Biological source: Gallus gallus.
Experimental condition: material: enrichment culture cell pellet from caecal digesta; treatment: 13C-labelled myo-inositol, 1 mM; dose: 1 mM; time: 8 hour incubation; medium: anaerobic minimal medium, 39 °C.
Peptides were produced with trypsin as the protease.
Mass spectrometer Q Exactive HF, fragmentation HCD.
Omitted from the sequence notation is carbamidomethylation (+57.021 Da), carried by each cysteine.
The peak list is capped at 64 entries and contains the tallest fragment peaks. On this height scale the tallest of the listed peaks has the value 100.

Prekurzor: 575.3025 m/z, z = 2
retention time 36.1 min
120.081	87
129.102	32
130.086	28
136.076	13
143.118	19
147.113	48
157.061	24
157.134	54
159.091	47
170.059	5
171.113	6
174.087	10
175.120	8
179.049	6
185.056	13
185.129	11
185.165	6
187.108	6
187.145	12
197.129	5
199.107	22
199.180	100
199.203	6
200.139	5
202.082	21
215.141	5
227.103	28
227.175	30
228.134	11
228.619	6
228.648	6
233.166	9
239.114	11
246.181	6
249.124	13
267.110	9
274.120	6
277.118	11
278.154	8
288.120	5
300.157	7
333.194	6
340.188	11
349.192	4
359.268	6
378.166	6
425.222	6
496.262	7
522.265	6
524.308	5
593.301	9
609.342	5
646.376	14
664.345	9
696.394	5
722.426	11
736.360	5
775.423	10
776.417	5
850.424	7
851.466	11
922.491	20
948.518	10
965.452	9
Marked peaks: 147.113 y1, 278.154 y2, 425.222 y3, 496.262 y4, 609.342 y5, 722.426 y6, 851.466 y7, 948.518 y8, 202.082 b2, 129.102 y1-H2O, 130.086 y1-NH3, 185.056 b2-NH3, 174.087 a2, 340.188 int(PEI), 524.308 int(PEILA), 120.081 F immonium
Peptide call: SNPEILAFMK
ID confidence: 0.99
Formula: C52H84N12O15S | Calculated monoisotopic mass: 1148.5900 Da | Explained intensity: 33% | Measured neutral mass: 1148.590 Da | Order taken from the database: S1-N2
Looks chimeric with: AIDWAAFAER, 2+, precursor 575.29. Ions: 175.120 y1, 185.129 b2, 300.157 b3, 522.265 y4, 593.301 y5, 664.345 y6, 850.424 y7, 965.452 y8